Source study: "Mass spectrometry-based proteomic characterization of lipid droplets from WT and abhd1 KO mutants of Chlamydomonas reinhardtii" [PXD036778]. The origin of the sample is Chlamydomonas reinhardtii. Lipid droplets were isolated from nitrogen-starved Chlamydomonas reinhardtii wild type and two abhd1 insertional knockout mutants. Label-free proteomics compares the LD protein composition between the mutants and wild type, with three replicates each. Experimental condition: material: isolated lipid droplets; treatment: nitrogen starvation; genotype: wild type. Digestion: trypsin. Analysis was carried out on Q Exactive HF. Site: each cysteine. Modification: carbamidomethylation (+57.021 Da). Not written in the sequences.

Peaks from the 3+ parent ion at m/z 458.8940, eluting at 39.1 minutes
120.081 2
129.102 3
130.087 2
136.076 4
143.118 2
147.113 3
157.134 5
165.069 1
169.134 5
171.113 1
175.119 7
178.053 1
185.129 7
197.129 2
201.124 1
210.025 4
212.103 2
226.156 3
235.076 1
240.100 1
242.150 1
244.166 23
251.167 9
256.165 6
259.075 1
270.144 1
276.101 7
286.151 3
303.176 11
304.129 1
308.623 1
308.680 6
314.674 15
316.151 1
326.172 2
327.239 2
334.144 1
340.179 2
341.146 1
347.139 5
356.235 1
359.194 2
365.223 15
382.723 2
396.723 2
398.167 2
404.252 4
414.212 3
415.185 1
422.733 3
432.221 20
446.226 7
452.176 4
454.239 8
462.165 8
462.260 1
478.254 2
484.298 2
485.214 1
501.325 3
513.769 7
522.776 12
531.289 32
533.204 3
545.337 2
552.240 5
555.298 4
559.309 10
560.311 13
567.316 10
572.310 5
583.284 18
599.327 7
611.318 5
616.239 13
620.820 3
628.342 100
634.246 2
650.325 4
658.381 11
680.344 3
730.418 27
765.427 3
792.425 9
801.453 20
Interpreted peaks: 169.134 -> int. PV-CO, 175.119 -> y(1), 197.129 -> int. PV, 212.103 -> b(2)-CH4SO, 259.075 -> b(2)-NH3, 276.101 -> b(2), 286.151 -> y(2)-NH3, 303.176 -> y(2), 314.674 -> y(5)(2+), 326.172 -> int. PVE, 347.139 -> b(3), 398.167 -> b(4)-CH4SO, 414.212 -> y(3)-H2O, 432.221 -> y(3), 462.165 -> b(4), 531.289 -> y(4), 533.204 -> b(5), 611.318 -> y(5)-NH3, 616.239 -> b(6)-H2O, 628.342 -> y(5), 634.246 -> b(6)
Leading candidate: M[+15.9949]QADATLPVEQR
Match confidence: 0.99
Close rivals: -
Chemical formula: C56H95N17O21S | Theoretical neutral mass: 1373.6609 Da | Error: -0.5 ppm | Cleavages seen: 10 of 11 | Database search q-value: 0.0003 | Measured neutral mass: 1373.660 Da | Residues the ladder does not order: M1-Q2